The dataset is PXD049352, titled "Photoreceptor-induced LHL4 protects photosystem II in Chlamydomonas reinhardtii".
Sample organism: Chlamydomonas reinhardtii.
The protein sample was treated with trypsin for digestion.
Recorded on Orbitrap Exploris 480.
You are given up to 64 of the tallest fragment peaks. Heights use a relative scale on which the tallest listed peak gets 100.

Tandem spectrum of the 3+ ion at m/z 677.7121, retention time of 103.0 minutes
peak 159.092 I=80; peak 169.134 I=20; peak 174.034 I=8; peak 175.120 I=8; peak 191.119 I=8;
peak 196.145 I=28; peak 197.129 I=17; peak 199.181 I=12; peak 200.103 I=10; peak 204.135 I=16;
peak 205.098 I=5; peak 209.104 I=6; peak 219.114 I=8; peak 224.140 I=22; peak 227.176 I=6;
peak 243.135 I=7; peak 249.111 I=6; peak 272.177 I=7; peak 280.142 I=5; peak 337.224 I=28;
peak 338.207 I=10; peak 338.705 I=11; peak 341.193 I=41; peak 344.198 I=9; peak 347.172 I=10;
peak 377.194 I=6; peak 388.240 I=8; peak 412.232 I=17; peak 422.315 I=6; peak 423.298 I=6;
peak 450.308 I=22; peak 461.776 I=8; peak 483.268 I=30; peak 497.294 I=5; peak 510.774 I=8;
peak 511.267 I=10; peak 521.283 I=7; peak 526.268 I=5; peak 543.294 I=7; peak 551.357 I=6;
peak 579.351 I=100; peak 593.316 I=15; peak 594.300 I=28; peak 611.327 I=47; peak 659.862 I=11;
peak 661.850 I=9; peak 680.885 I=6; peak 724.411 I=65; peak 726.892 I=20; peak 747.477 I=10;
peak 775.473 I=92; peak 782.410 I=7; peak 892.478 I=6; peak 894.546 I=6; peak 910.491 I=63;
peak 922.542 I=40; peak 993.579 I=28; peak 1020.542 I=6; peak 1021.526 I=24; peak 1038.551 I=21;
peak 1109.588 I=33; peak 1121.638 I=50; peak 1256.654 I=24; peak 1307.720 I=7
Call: QILIE(-h2o)PVFAQWIQAAHGK
Estimated confidence: 90%
Molecular formula: C97H147N25O23
Monoisotopic mass: 2030.1102 Da
Error: +2.1 ppm
Bond coverage: 12 of 17
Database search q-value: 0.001
Protein: Photosystem I P700 chlorophyll a apoprotein A2 (psaB, P09144)
Protein positions: 453-470
Measured neutral mass: 2030.114 Da
Peak assignments: imm(W) (159.092), internal PV-CO (169.134), internal FA-CO (191.119), internal PV (197.129), internal IL-CO (199.181), internal AQ (200.103), y2+ (204.135), internal AH (209.104), internal FA (219.114), b2-H2O+ (224.140), internal IL (227.176), internal AAH (280.142), b3-H2O+ (337.224), b3-NH3+ (338.207), y3+ (341.193), internal PVF (344.198), internal FAQ (347.172), y4+ (412.232), b4-H2O+ (450.308), y5+ (483.268), y9-NH3++ (511.267), internal PVFAQ (543.294), a5+ (551.357), b5+ (579.351), y6-NH3+ (594.300), y6+ (611.327), y7+ (724.411), y13++ (726.892), a7+ (747.477), b7+ (775.473), y14++ (782.410), a8+ (894.546), y8+ (910.491), b8+ (922.542), b9+ (993.579), y9-NH3+ (1021.526), y9+ (1038.551), y10+ (1109.588), b10+ (1121.638), y11+ (1256.654), b11+ (1307.720)